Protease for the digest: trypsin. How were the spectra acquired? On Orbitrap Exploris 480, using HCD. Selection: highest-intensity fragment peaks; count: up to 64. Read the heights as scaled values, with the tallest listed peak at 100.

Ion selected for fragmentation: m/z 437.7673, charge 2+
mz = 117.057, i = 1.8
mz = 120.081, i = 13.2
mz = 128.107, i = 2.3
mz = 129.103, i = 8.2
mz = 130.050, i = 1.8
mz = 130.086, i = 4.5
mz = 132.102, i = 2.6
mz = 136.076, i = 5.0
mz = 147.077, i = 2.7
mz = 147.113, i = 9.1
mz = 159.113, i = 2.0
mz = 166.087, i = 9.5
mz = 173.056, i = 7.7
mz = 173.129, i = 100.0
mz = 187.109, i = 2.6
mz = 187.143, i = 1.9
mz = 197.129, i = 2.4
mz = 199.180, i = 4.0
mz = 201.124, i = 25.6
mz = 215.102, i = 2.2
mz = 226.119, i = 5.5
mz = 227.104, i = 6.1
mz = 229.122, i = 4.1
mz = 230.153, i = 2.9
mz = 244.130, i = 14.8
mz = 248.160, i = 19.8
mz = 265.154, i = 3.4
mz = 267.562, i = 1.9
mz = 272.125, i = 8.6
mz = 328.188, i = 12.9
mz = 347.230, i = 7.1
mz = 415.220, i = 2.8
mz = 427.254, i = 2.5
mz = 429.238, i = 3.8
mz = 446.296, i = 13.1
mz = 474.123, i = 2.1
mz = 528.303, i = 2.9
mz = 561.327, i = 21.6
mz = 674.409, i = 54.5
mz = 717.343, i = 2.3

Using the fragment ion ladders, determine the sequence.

The neutral mass calculated from the precursor m/z 437.7673 and charge 2+ is 873.520 Da.

We read the y series from the C-terminus, starting from water plus a proton (19.018):
y1 147.113: +128.095 = K
y2 248.160: +101.047 = T
y3 347.230: +99.070 = V
y4 446.296: +99.066 = V
y5 561.327: +115.031 = D
y6 674.409: +113.082 = L/I
Between the last y ion and the whole peptide (MH+): 200.12 = a mass that would fit L/I + S, or T + V

b series, read from the N-terminus, beginning at a proton (1.007):
b2 201.124: +200.117 = a mass that would fit L/I + S, or T + V
b4 429.238: +228.114 = a mass that would fit D + L/I, or E + V
b5 528.303: +99.065 = V
The gap from the last b ion to the whole peptide (MH+, less water) is 328.21, which corresponds to an open gap

These singly charged ions give only part of the sequence: {200.117}LDVVTK. L stands for leucine or isoleucine, which have the same mass.

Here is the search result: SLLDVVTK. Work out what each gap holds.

200.117 = SL (calculated 200.116)
Total: 873.517 Da calculated, 873.520 Da from the precursor.

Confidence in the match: very high
Fragment assignments:
- y1-H2O, 129.103
- y1-NH3, 130.086
- y1, 147.113
- a2, 173.129
- internal DV-CO, 187.109
- b2, 201.124
- internal DV, 215.102
- y2-H2O, 230.153
- y2, 248.160
- internal LDV, 328.188
- y3, 347.230
- internal DVVT, 415.220
- internal LDVV, 427.254
- b4, 429.238
- y4, 446.296
- b5, 528.303
- y5, 561.327
- y6, 674.409